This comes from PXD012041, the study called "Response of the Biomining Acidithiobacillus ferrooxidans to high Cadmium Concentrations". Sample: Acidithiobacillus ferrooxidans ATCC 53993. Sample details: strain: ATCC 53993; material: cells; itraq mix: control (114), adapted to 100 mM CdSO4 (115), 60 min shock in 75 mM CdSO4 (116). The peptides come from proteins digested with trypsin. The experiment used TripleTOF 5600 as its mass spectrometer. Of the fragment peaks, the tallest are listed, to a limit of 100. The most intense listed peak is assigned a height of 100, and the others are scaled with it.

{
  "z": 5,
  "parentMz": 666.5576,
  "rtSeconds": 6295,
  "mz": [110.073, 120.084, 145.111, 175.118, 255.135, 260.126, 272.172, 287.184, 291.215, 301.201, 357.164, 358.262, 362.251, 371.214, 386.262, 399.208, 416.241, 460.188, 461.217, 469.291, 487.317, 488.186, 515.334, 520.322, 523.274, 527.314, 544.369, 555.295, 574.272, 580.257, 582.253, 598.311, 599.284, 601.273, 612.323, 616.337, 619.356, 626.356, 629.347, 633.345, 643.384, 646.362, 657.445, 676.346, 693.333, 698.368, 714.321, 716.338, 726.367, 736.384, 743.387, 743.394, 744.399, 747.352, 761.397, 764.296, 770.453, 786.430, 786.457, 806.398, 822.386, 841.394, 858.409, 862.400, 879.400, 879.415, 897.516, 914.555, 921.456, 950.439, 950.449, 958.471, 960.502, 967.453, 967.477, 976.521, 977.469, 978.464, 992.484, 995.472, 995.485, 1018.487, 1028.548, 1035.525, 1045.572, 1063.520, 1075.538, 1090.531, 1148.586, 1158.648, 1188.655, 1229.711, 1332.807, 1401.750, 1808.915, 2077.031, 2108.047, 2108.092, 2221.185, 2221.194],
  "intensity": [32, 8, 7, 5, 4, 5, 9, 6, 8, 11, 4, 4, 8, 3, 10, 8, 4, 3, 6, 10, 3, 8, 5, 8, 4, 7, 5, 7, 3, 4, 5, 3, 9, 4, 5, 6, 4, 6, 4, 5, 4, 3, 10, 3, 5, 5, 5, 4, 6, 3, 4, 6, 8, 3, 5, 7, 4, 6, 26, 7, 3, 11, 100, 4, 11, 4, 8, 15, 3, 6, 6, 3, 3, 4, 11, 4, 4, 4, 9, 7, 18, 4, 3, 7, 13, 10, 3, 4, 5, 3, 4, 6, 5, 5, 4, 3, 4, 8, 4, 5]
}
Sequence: [iTRAQ4plex]-DRVGGNDHLLGELNHRGDALMQELK[iTRAQ4plex]PR (secure)
Formula: C135[13C]6H234N46[15N]2O43S
Calculated monoisotopic mass: 3327.7462 Da
Mass error: +1.6 ppm
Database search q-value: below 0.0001
Protein: Uncharacterized protein (DN052_06940, A0A2W1K8J8)
Residues: 87-113
Organism: Acidithiobacillus ferrooxidans
Observed mass: 3327.752 Da
Residues the ladder does not order: D1-R2, V3-G5, G11-R16, G17-D18, A19-M21, Q22-E23
Marked peaks:
b7 858.409
immonium H 110.073
y6 914.555
y17-H2O(2+) 1045.572
b7-NH3 841.394
a8 967.477
y4 657.445
y2 272.172
y6-NH3 897.516
b2-NH3 399.208
y17 2108.092
b8 995.472
b4-NH3 555.295
b6-NH3 726.367
y9 1229.711
b6 743.394
y18 2221.194
y3 544.369
y11 1401.750
b5-NH3 612.323
y1 175.118
b5 629.347
b2 416.241
b9-H2O 1090.531
int(QELK[iTRAQ4plex]) 643.384
b8-NH3 978.464
b8-H2O 977.469
a3 487.317
y19-H2O(2+) 1158.648
y7-NH3 1028.548